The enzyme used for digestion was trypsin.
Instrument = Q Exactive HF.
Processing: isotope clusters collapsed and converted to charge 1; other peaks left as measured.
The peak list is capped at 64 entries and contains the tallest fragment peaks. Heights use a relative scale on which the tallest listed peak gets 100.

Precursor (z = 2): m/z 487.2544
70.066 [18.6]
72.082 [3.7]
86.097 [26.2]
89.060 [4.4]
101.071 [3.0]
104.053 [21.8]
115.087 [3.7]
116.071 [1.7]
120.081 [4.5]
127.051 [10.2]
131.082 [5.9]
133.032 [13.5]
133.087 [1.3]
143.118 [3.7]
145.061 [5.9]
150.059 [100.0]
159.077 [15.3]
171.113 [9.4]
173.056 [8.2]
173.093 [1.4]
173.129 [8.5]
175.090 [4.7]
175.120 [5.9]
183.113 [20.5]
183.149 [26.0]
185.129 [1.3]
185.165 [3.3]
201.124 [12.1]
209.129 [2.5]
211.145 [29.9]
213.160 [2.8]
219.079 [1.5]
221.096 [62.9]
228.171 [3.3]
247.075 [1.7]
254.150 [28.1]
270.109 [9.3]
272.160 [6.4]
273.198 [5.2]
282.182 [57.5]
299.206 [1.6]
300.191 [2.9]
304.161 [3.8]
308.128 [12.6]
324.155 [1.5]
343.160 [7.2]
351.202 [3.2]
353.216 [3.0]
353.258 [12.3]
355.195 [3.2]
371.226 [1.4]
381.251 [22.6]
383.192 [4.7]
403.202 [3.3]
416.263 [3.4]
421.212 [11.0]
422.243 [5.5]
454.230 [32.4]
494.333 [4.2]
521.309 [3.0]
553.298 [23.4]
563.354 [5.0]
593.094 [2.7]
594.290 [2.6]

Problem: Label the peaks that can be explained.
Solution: y1 = 150.059, y2 = 221.096, y3 = 308.128, y4 = 421.212, b2 = 173.056, b3 = 270.109, b4 = 383.192, b5 = 454.230, b6 = 553.298, y4-18 = 403.202, a2 = 145.061, a4 = 355.195, int SA-28 = 131.082, int AV-28 = 143.118, int SA = 159.077, int AV = 171.113, int LS-28 = 173.129, int LS-18 = 183.113, int PL-28 = 183.149, int LA = 185.129, int VL-28 = 185.165, int LS = 201.124, int PL = 211.145, int VL = 213.160, int LSA-18 = 254.150, int LSA = 272.160, int PLA = 282.182, int VLS = 300.191, int PLAV = 381.251, int PLAVL = 494.333, P immonium = 70.066, V immonium = 72.082, L/I immonium = 86.097, M immonium = 104.053

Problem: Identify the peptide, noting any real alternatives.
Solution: GDPLAVLSAM
ID confidence: almost certain, 99%

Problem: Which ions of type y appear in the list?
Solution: y1, y2, y3 and y4.

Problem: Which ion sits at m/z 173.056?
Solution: m/z 173.056 is identified as b2, representing the first 2 residues (GD), charge 1+.